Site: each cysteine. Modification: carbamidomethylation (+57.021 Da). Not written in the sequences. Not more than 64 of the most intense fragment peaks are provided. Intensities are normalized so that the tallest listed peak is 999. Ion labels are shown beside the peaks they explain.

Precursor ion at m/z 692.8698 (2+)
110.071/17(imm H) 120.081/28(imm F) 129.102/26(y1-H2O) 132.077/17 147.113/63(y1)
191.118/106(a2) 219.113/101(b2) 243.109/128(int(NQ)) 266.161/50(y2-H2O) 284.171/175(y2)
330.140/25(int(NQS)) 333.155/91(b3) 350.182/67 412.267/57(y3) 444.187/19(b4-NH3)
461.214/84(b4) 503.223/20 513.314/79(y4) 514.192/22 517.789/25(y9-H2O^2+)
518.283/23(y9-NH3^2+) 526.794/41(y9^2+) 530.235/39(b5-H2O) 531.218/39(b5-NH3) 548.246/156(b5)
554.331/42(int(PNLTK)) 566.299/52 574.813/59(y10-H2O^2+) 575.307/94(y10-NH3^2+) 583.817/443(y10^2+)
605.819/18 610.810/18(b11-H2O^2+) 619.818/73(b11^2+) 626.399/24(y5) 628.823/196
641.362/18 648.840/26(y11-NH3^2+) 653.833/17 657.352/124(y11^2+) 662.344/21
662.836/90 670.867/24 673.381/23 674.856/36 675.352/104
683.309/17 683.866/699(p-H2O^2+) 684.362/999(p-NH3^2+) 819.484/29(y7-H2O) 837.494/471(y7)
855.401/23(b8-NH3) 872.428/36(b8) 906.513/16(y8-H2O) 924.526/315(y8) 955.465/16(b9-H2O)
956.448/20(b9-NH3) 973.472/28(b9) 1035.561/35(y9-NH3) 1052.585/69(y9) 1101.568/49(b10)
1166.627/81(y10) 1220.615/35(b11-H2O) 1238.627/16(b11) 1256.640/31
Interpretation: AFNQSPNLTKHK
Confidence: 99%
Runners-up: none in contention
Mods: none; Calculated mass: 1383.7259 Da; Matched intensity: 87%; Observed mass: 1383.725 Da; Order taken from the database: P6-N7

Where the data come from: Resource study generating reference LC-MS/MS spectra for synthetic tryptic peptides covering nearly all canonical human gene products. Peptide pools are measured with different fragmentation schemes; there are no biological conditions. Sample conditions: run type: standard. Ion dissociation was performed by HCD. Origin: chemical peptide synthesis.